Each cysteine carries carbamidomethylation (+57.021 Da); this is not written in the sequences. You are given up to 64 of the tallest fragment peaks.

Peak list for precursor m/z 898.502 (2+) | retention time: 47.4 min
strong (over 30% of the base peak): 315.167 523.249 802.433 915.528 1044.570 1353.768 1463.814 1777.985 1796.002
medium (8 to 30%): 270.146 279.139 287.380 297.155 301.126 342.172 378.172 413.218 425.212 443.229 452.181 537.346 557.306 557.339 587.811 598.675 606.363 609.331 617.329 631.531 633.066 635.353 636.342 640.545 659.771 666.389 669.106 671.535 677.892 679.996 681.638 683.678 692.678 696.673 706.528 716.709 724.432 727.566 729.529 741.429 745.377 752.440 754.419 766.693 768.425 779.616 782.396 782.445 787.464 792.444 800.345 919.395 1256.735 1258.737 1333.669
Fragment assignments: b3-H2O (297.155), b3 (315.167), b4-H2O (425.212), b4 (443.229), b5-NH3 (523.249), y5-H2O (557.306), b6-H2O (635.353), b6-NH3 (636.342), a7 (724.432), y13^2 (741.429), b7 (752.440), y14-NH3^2 (782.445), y7 (802.433), y8 (915.528), y9 (1044.570), y11 (1256.735), y12 (1353.768), y13-H2O (1463.814), precursor (1796.002)
Best match: QSVQPLVEILNTGLER
How sure: fairly high, 90%
Mods: none
Bonds covered: 6 of 15
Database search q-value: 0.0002

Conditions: The biological material was derived from Nicotiana benthamiana. Sample conditions: material: leaf; treatment: TurboID-EYFP-p14 (bait); extract: streptavidin enrichment of biotinylated proteins; dose: 200 µM biotin; time: 40 h post-infiltration plus 6 h biotin; method: timsTOF Pro 2, DDA. The sample was digested using trypsin.